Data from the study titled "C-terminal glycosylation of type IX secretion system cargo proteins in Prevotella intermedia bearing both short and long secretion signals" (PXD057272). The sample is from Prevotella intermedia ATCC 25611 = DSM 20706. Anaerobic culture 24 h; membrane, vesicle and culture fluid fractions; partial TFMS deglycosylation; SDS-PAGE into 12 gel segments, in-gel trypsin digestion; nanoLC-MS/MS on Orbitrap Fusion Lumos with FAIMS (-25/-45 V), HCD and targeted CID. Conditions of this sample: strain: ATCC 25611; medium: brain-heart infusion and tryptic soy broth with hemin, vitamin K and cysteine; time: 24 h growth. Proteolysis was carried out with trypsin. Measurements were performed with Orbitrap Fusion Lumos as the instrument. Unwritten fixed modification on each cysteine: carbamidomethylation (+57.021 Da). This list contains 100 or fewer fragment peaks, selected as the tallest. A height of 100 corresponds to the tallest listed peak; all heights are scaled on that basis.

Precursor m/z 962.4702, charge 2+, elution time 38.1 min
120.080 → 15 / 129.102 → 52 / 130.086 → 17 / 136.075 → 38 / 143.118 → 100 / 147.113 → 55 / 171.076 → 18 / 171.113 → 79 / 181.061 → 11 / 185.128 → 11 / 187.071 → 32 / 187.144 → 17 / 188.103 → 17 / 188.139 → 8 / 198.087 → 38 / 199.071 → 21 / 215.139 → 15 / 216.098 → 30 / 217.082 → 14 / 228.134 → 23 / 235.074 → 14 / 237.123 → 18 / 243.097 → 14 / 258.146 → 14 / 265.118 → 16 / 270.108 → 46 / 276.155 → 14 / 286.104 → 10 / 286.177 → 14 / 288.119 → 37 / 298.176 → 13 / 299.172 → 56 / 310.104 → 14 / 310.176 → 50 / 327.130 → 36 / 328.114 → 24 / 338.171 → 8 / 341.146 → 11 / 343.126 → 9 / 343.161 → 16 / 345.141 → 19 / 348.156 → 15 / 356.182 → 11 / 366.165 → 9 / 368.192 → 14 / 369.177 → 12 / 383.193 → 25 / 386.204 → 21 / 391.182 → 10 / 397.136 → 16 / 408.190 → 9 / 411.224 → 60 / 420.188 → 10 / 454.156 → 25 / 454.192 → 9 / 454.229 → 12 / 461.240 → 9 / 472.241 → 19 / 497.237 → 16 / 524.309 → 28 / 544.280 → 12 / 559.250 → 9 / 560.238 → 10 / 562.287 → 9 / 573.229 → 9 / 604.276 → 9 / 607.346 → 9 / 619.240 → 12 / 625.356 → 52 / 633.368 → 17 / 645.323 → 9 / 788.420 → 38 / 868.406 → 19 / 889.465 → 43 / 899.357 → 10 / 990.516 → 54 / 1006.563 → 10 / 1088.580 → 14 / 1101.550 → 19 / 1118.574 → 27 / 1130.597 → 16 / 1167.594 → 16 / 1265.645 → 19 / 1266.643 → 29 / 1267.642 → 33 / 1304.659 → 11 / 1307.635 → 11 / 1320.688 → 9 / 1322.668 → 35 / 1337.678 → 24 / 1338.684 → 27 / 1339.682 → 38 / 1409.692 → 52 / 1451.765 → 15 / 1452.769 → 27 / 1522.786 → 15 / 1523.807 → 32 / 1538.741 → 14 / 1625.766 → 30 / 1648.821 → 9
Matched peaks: y1 +K (147.113), y2 +Y (310.176), y3 +T (411.224), y4 +L (524.309), y5 +T (625.356), y6 +Y (788.420), y7 +T (889.465), y8 +T (990.516), y9 +Q (1118.574), y10 +F (1265.645), y11 +G (1322.668), y12 +S (1409.692), y13 +E (1538.741), y14 +S (1625.766), b2 +AV (171.113), b3 +Q (299.172), b4 +S (386.204), y1-18 (129.102), y1-17 (130.086), y5-18 (607.346), y9-17 (1101.550), y11-18 (1304.659), y15-18^2+ (868.406), b4-18 (368.192), b4-17 (369.177), b5-18 (497.237), a2 (143.118), TL-28 internal (187.144), QS-28 internal (188.103), QS-18 internal (198.087), SE-18 internal (199.071), TL internal (215.139), QS internal (216.098), SE internal (217.082), VQ internal (228.134), TY-28 internal (237.123), TY internal (265.118), QSE-18 internal (327.130), QSE internal (345.141), TTY-18 internal (348.156), TTY internal (366.165), SGFQ internal (420.188), F immonium (120.080), Y immonium (136.075)
Peptide call: AVQSESGFQTTYTLTYK 0.99
PTMs: none; Explained intensity: 59%; Backbone bonds with an ion: 15 of 16; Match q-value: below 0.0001; Precursor neutral mass: 1922.926 Da; Order not shown by the fragments: A1-V2